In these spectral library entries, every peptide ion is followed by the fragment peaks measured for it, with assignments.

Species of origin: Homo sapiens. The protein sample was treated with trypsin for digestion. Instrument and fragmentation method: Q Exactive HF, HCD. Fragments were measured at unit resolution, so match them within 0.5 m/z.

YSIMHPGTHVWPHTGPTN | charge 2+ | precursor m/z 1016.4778
ion at 136.13, 25
ion at 199.09, 20
ion at 207.22, 20
ion at 231.04, 34
ion at 232.09, 21
ion at 235.17, 96
ion at 239.25, 23
ion at 252.01, 26
ion at 256.10, 33
ion at 270.28, 20
ion at 284.09, 27
ion at 292.18, 22
ion at 325.17, 30
ion at 331.15, 70 <y3>
ion at 344.19, 21
ion at 346.20, 80 <b3-H2O>
ion at 346.99, 28
ion at 364.24, 32 <b3>
ion at 365.18, 20
ion at 370.33, 26
ion at 388.18, 32 <y4>
ion at 393.05, 40
ion at 394.25, 22
ion at 438.08, 22
ion at 453.95, 21
ion at 464.21, 32
ion at 475.98, 23
ion at 489.10, 50 <y5>
ion at 490.18, 31
ion at 492.41, 38
ion at 495.24, 27 <b4>
ion at 513.47, 20
ion at 517.32, 20
ion at 554.63, 34
ion at 560.16, 22
ion at 569.24, 22
ion at 573.28, 34 <y10 2+>
ion at 582.13, 20
ion at 589.51, 45
ion at 603.50, 23
ion at 604.41, 42
ion at 614.22, 24 <b5-H2O>
ion at 626.33, 40 <y6>
ion at 632.29, 36 <b5>
ion at 650.44, 33
ion at 655.45, 28 <b11 2+>
ion at 671.27, 23
ion at 678.43, 38
ion at 688.42, 36
ion at 689.48, 31
ion at 696.48, 25
ion at 697.32, 20
ion at 698.12, 22
ion at 705.82, 45
ion at 723.14, 87 <y7>
ion at 741.46, 25
ion at 742.36, 20
ion at 743.86, 21
ion at 748.11, 36
ion at 757.50, 24
ion at 767.05, 19
ion at 770.48, 47
ion at 777.28, 100
ion at 778.60, 57
ion at 780.66, 19
ion at 799.55, 19
ion at 803.43, 49
ion at 804.51, 33
ion at 821.56, 34
ion at 847.70, 19
ion at 860.37, 23
ion at 861.55, 31
ion at 879.87, 22
ion at 887.54, 30 <b8>
ion at 888.48, 47
ion at 889.53, 34
ion at 892.40, 21 <y8-NH3>
ion at 897.73, 35
ion at 904.34, 20
ion at 909.08, 37
ion at 910.94, 22
ion at 913.50, 32
ion at 942.63, 60
ion at 943.47, 26
ion at 952.29, 32
ion at 953.34, 25
ion at 972.54, 57
ion at 973.58, 25
ion at 994.77, 21
ion at 998.80, 31
ion at 1013.85, 31
ion at 1068.75, 19
ion at 1076.97, 30
ion at 1082.27, 20
ion at 1095.48, 19
ion at 1123.72, 48
ion at 1286.78, 21
ion at 1384.59, 23
ion at 1400.58, 43 <y13>
ion at 1401.77, 21 <y13 isotope>
Match confidence: secure, 99%

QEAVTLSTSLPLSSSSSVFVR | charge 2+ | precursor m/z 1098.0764
ion at 129.07, 17
ion at 141.18, 9
ion at 169.17, 13
ion at 175.13, 27 <y1>
ion at 183.11, 12
ion at 185.15, 8
ion at 199.21, 8
ion at 201.18, 16
ion at 212.13, 12
ion at 213.10, 9
ion at 227.18, 15
ion at 230.26, 15
ion at 240.20, 16
ion at 241.07, 16 <b2-NH3>
ion at 242.22, 9
ion at 255.20, 8
ion at 258.14, 30 <b2>
ion at 266.20, 8
ion at 270.21, 8
ion at 272.19, 49
ion at 273.18, 12
ion at 284.23, 11
ion at 297.22, 10
ion at 298.25, 21
ion at 311.11, 14 <b3-H2O>
ion at 312.10, 20 <b3-NH3>
ion at 314.27, 11
ion at 315.26, 7
ion at 325.17, 10
ion at 329.13, 34 <b3>
ion at 332.21, 7
ion at 343.05, 11
ion at 365.24, 7
ion at 367.17, 8
ion at 368.26, 10
ion at 369.14, 9
ion at 370.10, 10
ion at 371.20, 9
ion at 381.11, 7
ion at 382.12, 9
ion at 383.20, 14
ion at 387.09, 18
ion at 388.10, 9
ion at 389.21, 11
ion at 397.38, 10
ion at 398.25, 8
ion at 409.27, 9
ion at 410.22, 14 <b4-H2O>
ion at 411.16, 17 <b4-NH3>
ion at 413.22, 7
ion at 421.35, 12 <y3>
ion at 427.29, 7
ion at 428.26, 10 <b4>
ion at 430.21, 10
ion at 436.33, 8
ion at 437.24, 9
ion at 440.28, 10
ion at 441.33, 7
ion at 454.25, 10
ion at 458.25, 10
ion at 472.35, 11
ion at 493.23, 13
ion at 494.18, 22
ion at 511.24, 8 <b5-H2O>
ion at 512.31, 13
ion at 520.37, 12 <y4>
ion at 525.19, 8
ion at 537.24, 45
ion at 538.34, 29
ion at 539.27, 12
ion at 565.30, 8
ion at 585.26, 7
ion at 597.26, 8
ion at 607.31, 10 <y5>
ion at 628.36, 8
ion at 684.51, 8
ion at 727.40, 8
ion at 762.34, 9
ion at 767.40, 9
ion at 768.34, 7
ion at 783.33, 14
ion at 784.30, 9
ion at 868.38, 9 <y8>
ion at 898.52, 7
ion at 899.47, 8 <b9-H2O>
ion at 935.48, 7
ion at 955.53, 9 <y9>
ion at 963.55, 15
ion at 964.43, 11
ion at 1147.68, 11
ion at 1165.58, 100 <y11>
ion at 1166.56, 21 <y11 isotope>
ion at 1217.47, 10
ion at 1278.65, 20 <y12>
ion at 1365.69, 25 <y13>
ion at 1444.66, 9
ion at 1445.68, 16
ion at 1446.66, 8
ion at 1466.74, 13 <y14>
ion at 1553.84, 12 <y15>
Match confidence: secure, 99%

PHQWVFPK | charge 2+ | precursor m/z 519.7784
ion at 120.27, 4
ion at 129.15, 10 <y1-H2O>
ion at 130.21, 5
ion at 136.13, 4
ion at 147.20, 10 <y1>
ion at 149.03, 50
ion at 150.05, 6
ion at 159.13, 3 <W immonium>
ion at 166.11, 7
ion at 167.06, 18
ion at 168.13, 3
ion at 171.18, 4
ion at 173.13, 6
ion at 175.11, 6
ion at 183.16, 8
ion at 185.20, 6
ion at 195.14, 3
ion at 207.14, 5 <a2>
ion at 211.14, 6
ion at 213.20, 7
ion at 217.23, 3
ion at 219.14, 4
ion at 221.08, 15
ion at 222.15, 5
ion at 223.05, 12
ion at 224.07, 4
ion at 225.08, 6
ion at 226.08, 7
ion at 235.12, 24 <b2>
ion at 239.11, 11
ion at 240.14, 4
ion at 244.13, 23 <y2>
ion at 245.09, 3
ion at 266.20, 6
ion at 281.06, 88
ion at 282.05, 27
ion at 283.08, 7
ion at 284.17, 4
ion at 287.20, 3
ion at 288.18, 3
ion at 299.05, 100
ion at 300.09, 28
ion at 301.17, 4
ion at 302.22, 4
ion at 305.16, 6
ion at 306.16, 7
ion at 307.14, 10
ion at 310.98, 3
ion at 312.17, 3
ion at 315.21, 5
ion at 327.04, 5
ion at 340.98, 12
ion at 341.97, 5
ion at 344.96, 45 <b3-H2O>
ion at 346.03, 11
ion at 353.24, 3
ion at 355.19, 5
ion at 356.11, 3
ion at 359.03, 13
ion at 359.99, 7
ion at 363.14, 7 <b3>
ion at 368.16, 4
ion at 369.18, 3
ion at 373.24, 3
ion at 389.96, 3
ion at 391.25, 9 <y3>
ion at 397.26, 3
ion at 398.98, 3
ion at 414.14, 6
ion at 415.01, 24
ion at 415.99, 11
ion at 420.28, 4
ion at 447.07, 4
ion at 456.31, 3
ion at 471.40, 9 <y7 2+>
ion at 476.20, 3
ion at 501.34, 7
ion at 502.25, 4
ion at 503.14, 3
ion at 531.24, 3 <b4-H2O>
ion at 549.17, 5 <b4>
ion at 551.23, 5
ion at 643.42, 4
ion at 648.28, 5 <b5>
ion at 676.39, 3 <y5>
ion at 685.36, 3
ion at 686.42, 5
ion at 698.20, 5
ion at 728.37, 5
ion at 729.45, 4
ion at 756.53, 3
ion at 795.41, 3 <b6>
ion at 798.58, 5
ion at 799.55, 6
ion at 800.45, 3
ion at 804.40, 6 <y6>
ion at 827.47, 6
ion at 828.49, 3
ion at 837.39, 4
ion at 941.57, 5 <y7>
Match confidence: secure, 99%